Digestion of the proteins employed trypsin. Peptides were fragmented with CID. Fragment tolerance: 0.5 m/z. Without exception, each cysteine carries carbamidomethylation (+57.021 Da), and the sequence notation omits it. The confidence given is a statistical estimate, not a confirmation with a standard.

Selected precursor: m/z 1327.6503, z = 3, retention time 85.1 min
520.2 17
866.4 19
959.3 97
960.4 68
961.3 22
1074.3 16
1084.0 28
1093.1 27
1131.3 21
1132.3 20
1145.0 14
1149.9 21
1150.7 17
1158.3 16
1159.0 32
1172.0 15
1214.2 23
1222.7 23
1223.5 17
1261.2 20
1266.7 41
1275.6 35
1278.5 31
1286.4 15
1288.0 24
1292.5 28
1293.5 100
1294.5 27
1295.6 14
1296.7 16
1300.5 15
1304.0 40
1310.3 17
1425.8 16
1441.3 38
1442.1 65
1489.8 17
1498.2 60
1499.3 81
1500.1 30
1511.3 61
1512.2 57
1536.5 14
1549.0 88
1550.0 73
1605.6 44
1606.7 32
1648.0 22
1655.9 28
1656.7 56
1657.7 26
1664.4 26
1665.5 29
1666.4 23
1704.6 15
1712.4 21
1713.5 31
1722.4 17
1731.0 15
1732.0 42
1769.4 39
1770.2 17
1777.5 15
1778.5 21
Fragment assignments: 520.2 y5 | 959.3 y9 | 1131.3 y11 | 1664.4 y15 | 1278.5 y23++ | 1441.3 y26++ | 1549.0 y28++ | 1605.6 y29++ | 1656.7 y30++ | 1769.4 y32++ | 1296.7 b12 | 1159.0 b21++ | 1304.0 b23++ | 1489.8 y27-H2O++ | 866.4 b8-H2O | 1722.4 b31-H2O++ | 1425.8 b13 or b25++ | 960.4 y9 isotope | 1665.5 y15 isotope
Best match: ESQVLLTLTN(+0.98)PVENLTHVTLLECDEGDPDNINSTAK (less likely, 35%); or ESQVLLTLTNPVENLTHVTLLECDEGDPDNINSTAK at M+1 (less likely, 20%); or ESQ(+0.98)VLLTLTNPVENLTHVTLLECDEGDPDNINSTAK (less likely, 15%); or other (less likely, 30%)
Precursor neutral mass: 3979.929 Da